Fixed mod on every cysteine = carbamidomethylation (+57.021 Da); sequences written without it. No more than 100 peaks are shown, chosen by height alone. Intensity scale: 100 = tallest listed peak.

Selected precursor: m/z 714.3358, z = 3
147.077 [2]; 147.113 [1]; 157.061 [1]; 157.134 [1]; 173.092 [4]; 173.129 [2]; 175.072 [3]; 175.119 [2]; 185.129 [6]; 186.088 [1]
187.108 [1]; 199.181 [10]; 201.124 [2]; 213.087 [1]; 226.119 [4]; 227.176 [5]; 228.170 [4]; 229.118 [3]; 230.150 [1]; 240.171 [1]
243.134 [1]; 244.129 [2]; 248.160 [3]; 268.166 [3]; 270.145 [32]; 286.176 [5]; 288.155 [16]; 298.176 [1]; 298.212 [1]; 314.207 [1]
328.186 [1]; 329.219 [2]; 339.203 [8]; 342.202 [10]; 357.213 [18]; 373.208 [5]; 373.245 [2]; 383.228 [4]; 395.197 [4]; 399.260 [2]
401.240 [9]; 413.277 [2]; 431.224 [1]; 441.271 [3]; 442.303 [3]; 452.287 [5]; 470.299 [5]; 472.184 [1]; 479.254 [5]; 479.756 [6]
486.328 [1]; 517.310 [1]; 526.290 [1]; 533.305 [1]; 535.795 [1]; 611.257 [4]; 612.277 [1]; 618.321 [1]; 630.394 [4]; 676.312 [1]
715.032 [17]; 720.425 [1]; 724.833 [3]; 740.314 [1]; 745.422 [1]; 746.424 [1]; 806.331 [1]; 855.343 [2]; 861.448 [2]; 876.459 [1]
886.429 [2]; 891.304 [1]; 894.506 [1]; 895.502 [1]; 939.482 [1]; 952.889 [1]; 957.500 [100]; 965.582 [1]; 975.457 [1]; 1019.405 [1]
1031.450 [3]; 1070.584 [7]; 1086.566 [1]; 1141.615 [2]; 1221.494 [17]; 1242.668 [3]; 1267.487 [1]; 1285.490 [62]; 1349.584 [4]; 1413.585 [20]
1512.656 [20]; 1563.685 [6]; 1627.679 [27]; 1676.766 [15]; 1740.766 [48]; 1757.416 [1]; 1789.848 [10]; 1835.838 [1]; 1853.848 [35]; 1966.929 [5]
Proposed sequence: SSILLDVKPW(+31.99)DDETDM(+15.99)TK
Certainty: 85%
Also possible: none of these 15%
Modifications: dioxidation on W10 and oxidation on M16; Molecular formula: C91H145N21O36S; Theoretical neutral mass: 2139.9882 Da; Cleavages seen: 12 of 17; Stretches of unproven order: P9-D11, E13-D15
Marked peaks: 1285.490 y10, 1740.766 y14, 1853.848 y15, 270.145 b3-18, 1627.679 y13, 1413.585 y11, 1512.656 y12, 1221.494 y10-64, 288.155 b3, 1676.766 y14-64, 342.202 int. LLD, 1789.848 y15-64, 199.181 int. IL-28, 401.240 b4, 1563.685 y13-64, 227.176 int. IL, 1966.929 y16, 228.170 int. VK, 383.228 b4-18, 1349.584 y11-64, 395.197 y3, 175.072 b2, 441.271 int. LLDV, 229.118 int. LD, 248.160 y2, 373.245 a4, 855.343 y7, 147.077 a2, 201.124 int. SI, 173.129 int. SI-28, 1835.838 y15-18, 328.186 int. LDV, 1267.487 y10-18, 157.061 b2-18, 147.113 y1, 740.314 y6, 314.207 int. SIL, 676.312 y6-64, 975.457 y16-17^2+, 230.150 y2-18

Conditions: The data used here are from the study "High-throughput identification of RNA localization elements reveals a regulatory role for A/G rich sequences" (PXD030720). The sample under study is from Mus musculus. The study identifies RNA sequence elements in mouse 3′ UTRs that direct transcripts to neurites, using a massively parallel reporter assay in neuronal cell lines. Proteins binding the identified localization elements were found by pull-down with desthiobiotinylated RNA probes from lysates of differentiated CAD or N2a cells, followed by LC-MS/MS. Recorded for this sample: material: RNA pull-down eluate from differentiated neuronal cell lysate; extract: desthiobiotinylated RNA affinity purification. The enzyme used for digestion was trypsin. Instrument of acquisition: Q Exactive HF. Fragment peaks have been charge-reduced to 1+ wherever their charge could be determined.